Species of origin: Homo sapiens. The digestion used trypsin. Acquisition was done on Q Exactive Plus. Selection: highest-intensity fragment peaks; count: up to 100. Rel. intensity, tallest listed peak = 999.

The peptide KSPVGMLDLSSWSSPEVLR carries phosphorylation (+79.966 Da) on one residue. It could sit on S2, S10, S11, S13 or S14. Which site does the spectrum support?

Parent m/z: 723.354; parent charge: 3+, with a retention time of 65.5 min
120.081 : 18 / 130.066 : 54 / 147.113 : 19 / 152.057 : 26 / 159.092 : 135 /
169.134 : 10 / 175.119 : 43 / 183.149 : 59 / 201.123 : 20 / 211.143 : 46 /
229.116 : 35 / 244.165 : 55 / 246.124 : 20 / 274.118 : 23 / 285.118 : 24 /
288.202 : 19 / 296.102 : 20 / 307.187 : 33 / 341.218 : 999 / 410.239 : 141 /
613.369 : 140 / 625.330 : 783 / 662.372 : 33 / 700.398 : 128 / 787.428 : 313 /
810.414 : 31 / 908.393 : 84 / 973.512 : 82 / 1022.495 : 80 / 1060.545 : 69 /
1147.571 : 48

The modified residue is S2: KS(ph)PVGMLDLSSWSSPEVLR. S2 accounts for b_2+ at 296.102, b_8+ at 908.393 and y_10+ at 1147.571, which S10 cannot do. b_8+ at 908.393, y_9+ at 1060.545 and y_10+ at 1147.571 will fit S2 but will not fit S11. The observation of y_7+ at 787.428, b_8+ at 908.393 and y_8+ at 973.512 is consistent with S2 and inconsistent with S13.

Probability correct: 99%
Interpreted peaks:
159.092 Imm-W
175.119 y_1+
288.202 y_2+
296.102 b_2+
307.187 y_5++
613.369 y_5+
700.398 y_6+
787.428 y_7+
810.414 y_14++
908.393 b_8+
973.512 y_8+
1060.545 y_9+
1147.571 y_10+